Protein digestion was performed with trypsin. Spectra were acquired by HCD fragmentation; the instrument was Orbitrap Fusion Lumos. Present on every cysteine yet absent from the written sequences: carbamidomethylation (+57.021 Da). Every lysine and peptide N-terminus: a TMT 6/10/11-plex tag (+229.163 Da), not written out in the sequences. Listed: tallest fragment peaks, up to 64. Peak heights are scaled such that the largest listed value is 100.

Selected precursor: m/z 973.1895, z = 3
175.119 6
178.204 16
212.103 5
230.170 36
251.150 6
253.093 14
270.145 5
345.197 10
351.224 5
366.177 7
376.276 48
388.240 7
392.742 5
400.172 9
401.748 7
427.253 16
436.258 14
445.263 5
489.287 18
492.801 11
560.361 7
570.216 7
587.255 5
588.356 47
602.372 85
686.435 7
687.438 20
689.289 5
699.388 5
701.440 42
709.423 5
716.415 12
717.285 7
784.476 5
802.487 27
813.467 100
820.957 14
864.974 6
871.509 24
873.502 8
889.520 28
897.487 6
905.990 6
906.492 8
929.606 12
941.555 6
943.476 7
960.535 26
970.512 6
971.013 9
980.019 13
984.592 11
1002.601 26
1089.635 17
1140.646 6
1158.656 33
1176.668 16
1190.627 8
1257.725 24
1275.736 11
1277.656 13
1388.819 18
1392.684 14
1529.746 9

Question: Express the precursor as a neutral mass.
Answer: From (m/z − 1.00728) × 3 we get 2916.547 Da.

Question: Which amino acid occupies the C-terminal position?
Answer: K, lysine.

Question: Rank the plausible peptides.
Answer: GTTVITSLSSVLHDSTEFPNPEK (confidence 99%)

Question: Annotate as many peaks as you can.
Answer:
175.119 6 unassigned
178.204 16 unassigned
212.103 5 internal PN
230.170 36 cleaved tag
251.150 6 internal LH
253.093 14 internal HD
270.145 5 unassigned
345.197 10 unassigned
351.224 5 unassigned
366.177 7 internal LHD
376.276 48 y1
388.240 7 b2
392.742 5 unassigned
400.172 9 unassigned
401.748 7 unassigned
427.253 16 unassigned
436.258 14 unassigned
445.263 5 unassigned
489.287 18 b3
492.801 11 unassigned
560.361 7 a4
570.216 7 unassigned
587.255 5 unassigned
588.356 47 b4
602.372 85 y3
686.435 7 unassigned
687.438 20 unassigned
689.289 5 unassigned
699.388 5 y4-NH3
701.440 42 b5
709.423 5 unassigned
716.415 12 y4
717.285 7 unassigned
784.476 5 b6-H2O
802.487 27 b6
813.467 100 y5
820.957 14 b14^2
864.974 6 unassigned
871.509 24 b7-H2O
873.502 8 unassigned
889.520 28 b7
897.487 6 unassigned
905.990 6 b16-H2O^2
906.492 8 b16-H2O^2 13C
929.606 12 unassigned
941.555 6 unassigned
943.476 7 unassigned
960.535 26 y6
970.512 6 b17-H2O^2
971.013 9 b17-H2O^2 13C
980.019 13 unassigned
984.592 11 b8-H2O
1002.601 26 b8
1089.635 17 b9
1140.646 6 unassigned
1158.656 33 b10-H2O
1176.668 16 b10
1190.627 8 y8
1257.725 24 b11-H2O
1275.736 11 b11
1277.656 13 y9
1388.819 18 b12
1392.684 14 y10
1529.746 9 y11